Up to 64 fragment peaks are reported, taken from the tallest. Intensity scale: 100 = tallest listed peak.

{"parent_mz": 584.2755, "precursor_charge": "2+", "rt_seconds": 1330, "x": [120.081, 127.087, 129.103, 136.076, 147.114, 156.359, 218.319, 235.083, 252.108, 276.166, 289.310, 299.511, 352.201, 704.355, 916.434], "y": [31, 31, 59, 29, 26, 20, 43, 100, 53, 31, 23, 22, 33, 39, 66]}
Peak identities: 276.166 = y2; 704.355 = y6; 916.434 = y8; 252.108 = b2; 235.083 = b2-NH3
Interpretation: NHPDIEGETR
Reliability: fair

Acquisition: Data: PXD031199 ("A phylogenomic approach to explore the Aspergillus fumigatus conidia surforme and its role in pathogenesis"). The sample: material: conidial surface peptides (trypsin shaving); medium: potato dextrose agar. The sample was digested using trypsin. Analysis was carried out on Q Exactive HF.